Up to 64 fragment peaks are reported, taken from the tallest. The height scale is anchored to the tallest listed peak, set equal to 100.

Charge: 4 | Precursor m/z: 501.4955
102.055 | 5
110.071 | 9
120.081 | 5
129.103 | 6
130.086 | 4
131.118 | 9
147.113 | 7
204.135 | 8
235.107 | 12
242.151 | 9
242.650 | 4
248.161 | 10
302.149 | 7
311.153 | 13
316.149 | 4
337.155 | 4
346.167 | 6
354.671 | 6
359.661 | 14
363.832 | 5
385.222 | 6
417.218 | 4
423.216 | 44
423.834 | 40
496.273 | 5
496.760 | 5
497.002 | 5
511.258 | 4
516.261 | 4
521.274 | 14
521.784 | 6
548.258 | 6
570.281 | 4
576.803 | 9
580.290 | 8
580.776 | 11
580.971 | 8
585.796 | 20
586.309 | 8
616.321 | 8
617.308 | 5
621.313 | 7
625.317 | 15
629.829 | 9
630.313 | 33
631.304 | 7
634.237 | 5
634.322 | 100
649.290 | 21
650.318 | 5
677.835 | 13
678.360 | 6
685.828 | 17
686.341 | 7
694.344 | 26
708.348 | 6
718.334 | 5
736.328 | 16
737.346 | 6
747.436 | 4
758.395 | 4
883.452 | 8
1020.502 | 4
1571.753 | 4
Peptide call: N(+0.98)FRETSPEQRGSEVHTK
Posterior probability: 0.99
PTMs: deamidation on N1; Calculated monoisotopic mass: 2001.9504 Da; Error: +1.2 ppm; Share of listed intensity explained: 48%; Protein's organism: Homo sapiens; Neutral mass: 2001.953 Da; Residues the ladder does not order: N1-T5, Q9-E13
Fragment assignments:
147.113	y1
248.161	y2
385.222	y3
242.650	y4++
521.274	y9++
585.796	y10++
634.322	y11++
423.216	y11+++
677.835	y12++
649.290	b5
736.328	b6
129.103	y1-H2O
130.086	y1-NH3
625.317	y11-H2O++
316.149	b5-H2O++
359.661	b6-H2O++
235.107	a2
511.258	PEQR internal
102.055	immonium E
110.071	immonium H
120.081	immonium F

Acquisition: The biological material was derived from Homo sapiens. Fragmentation used: HCD.